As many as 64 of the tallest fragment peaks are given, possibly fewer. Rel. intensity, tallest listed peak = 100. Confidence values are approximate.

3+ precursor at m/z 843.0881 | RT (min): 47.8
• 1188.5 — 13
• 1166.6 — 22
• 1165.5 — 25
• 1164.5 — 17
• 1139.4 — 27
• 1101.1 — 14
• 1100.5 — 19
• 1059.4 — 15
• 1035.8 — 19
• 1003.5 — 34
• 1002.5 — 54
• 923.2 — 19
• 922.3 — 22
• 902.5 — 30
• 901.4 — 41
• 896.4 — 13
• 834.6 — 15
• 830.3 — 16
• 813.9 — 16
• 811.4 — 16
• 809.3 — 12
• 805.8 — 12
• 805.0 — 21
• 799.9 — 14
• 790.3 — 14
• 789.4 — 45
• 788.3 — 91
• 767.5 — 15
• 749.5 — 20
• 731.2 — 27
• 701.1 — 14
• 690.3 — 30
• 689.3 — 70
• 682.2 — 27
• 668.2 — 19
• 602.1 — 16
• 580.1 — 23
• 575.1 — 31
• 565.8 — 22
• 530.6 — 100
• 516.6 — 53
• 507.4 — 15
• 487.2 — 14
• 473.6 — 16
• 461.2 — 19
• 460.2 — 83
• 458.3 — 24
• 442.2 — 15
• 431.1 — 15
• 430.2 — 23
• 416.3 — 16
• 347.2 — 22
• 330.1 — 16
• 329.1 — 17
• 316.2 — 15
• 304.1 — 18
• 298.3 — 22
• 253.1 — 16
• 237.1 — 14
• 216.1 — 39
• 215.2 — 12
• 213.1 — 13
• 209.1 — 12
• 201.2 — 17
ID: ISKEDAYDHVFGYTIVNDITAR (almost certain)
Chemical formula: C113H171N29O37 | Monoisotopic mass: 2526.2391 Da | Intensity explained: 53% | Bonds covered: 13 of 21 | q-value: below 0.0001 | Species: Bacillus subtilis | Neutral mass: 2526.242 Da
Fragment matches:
mz,ion
530.6,b9++
788.3,y7
460.2,y4
689.3,y6
1002.5,y9
789.4,y7 M+1
901.4,y8
1003.5,y9 M+1
575.1,y5
690.3,y6 M+1
902.5,y8 M+1
1165.5,y10
458.3,b4
922.3,b8
1166.6,y10 M+1
347.2,y3
1100.5,y19++
461.2,y4 M+1
1164.5,y20++
201.2,b2
329.1,b3
813.9,b14++
1059.4,b9

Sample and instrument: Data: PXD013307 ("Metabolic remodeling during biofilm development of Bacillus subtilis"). organism=Bacillus subtilis subsp. subtilis NCIB 3610 = ATCC 6051 = DSM 10. The peptides result from digestion with trypsin. How were the ions fragmented? By HCD. Fragments were measured at unit resolution, so match them within 0.5 m/z.